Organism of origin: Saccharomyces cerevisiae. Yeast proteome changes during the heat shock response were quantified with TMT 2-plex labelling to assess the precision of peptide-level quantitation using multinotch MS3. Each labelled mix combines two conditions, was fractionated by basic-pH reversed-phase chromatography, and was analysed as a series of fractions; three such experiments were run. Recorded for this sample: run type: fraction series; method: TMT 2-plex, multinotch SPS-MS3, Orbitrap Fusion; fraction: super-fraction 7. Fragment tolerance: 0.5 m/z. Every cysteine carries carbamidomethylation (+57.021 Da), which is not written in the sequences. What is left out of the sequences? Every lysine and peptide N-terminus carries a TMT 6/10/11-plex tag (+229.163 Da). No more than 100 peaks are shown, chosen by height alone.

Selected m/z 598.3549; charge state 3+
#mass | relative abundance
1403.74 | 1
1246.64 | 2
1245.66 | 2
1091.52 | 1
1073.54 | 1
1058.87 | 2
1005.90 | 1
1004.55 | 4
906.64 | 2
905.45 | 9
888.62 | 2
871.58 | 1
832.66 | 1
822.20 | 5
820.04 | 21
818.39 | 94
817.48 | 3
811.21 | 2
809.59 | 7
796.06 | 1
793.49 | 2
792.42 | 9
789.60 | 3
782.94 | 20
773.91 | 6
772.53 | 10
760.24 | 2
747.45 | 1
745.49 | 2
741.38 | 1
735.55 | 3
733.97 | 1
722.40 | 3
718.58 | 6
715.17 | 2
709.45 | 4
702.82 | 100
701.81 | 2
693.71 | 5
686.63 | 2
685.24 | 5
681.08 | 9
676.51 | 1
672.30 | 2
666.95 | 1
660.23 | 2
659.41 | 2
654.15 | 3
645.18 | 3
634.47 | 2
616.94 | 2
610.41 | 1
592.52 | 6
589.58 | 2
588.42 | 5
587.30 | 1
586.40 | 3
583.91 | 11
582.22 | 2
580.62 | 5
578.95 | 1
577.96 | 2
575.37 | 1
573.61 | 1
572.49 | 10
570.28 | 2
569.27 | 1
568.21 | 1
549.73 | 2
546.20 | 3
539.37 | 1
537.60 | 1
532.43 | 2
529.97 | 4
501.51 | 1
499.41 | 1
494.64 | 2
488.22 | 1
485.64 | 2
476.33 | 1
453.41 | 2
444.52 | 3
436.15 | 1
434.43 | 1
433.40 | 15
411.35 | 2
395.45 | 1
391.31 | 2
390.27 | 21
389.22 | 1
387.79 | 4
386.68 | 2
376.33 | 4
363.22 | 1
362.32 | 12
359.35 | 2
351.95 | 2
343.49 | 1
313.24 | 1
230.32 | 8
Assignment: CPFTGLVSIRGK, 0.99
Modified residues: only the fixed ones
Precursor error: -0.4 ppm
Share of listed intensity explained: 44%
Cleavages seen: 9 of 11
Peak labels: 359.35 y1-NH3; 362.32 a1; 376.33 y1; 390.27 b1; 391.31 b1 13C; 433.40 y2; 434.43 y2 13C; 529.97 y8(2+); 572.49 y3-NH3; 573.61 y3-NH3 13C; 580.62 y9(2+); 634.47 b3; 654.15 y10(2+); 681.08 b10(2+); 702.82 y11(2+); 709.45 b11(2+); 735.55 b4; 772.53 y5-NH3; 789.60 y5; 792.42 b5; 793.49 b5 13C; 905.45 b6; 906.64 b6 13C; 1004.55 b7